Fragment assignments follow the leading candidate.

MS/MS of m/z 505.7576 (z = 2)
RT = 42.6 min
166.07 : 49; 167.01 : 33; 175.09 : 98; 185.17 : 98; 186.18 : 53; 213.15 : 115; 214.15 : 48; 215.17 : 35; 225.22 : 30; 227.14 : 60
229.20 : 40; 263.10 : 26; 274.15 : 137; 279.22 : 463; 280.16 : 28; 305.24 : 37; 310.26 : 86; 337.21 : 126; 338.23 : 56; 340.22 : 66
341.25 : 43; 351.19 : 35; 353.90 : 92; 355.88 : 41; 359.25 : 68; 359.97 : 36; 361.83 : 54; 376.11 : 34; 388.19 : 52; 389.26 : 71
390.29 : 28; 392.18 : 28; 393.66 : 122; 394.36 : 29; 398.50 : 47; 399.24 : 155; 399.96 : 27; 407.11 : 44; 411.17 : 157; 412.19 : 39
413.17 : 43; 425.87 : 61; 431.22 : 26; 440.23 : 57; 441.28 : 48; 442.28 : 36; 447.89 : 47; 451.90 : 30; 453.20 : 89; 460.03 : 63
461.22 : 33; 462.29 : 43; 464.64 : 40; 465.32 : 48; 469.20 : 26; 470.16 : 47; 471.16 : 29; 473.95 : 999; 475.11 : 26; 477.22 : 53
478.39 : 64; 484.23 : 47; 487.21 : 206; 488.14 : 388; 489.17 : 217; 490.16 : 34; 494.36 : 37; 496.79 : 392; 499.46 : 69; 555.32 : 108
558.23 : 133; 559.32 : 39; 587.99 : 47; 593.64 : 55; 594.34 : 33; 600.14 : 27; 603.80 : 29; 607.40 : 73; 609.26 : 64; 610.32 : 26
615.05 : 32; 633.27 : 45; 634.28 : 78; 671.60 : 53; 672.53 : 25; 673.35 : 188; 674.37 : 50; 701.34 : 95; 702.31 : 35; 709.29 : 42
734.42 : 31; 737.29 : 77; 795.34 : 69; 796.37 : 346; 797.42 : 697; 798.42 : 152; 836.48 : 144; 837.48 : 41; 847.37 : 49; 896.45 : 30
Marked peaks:
| m/z | ion |
|---|---|
| 175.09 | y1 |
| 274.15 | y2 |
| 411.17 | y3 |
| 558.23 | y4 |
| 673.35 | y5 |
| 337.21 | y5 2+ |
| 393.66 | y6 2+ |
| 453.20 | b4 |
| 600.14 | b5 |
| 737.29 | b6 |
| 836.48 | b7 |
| 310.26 | a3 |
| 496.79 | parent-H2O 2+ |
| 412.19 | y3 13C |
| 559.32 | y4 13C |
| 674.37 | y5 13C |
| 837.48 | b7 13C |
Proposed sequence: (pyro)-QLIDM(ox)HVR
Probability correct: 0.99
Close rivals: n/a
Chemical formula: C43H71N13O13S | Intensity explained: 21% | Backbone bonds with an ion: 6 of 7 | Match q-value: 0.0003 | Source protein: Class B acid phosphatase (aphA, P0AE22) | Protein's organism: Escherichia coli | Measured neutral mass: 1009.501 Da

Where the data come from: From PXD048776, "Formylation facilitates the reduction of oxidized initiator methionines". Sample: Escherichia coli. Recorded for this sample: method: C18 nanoLC, Orbitrap Fusion Lumos, positive mode, DDA CID. Proteins were digested with trypsin. Ions fragmented via CID. Fragment m/z values are accurate only to about 0.5.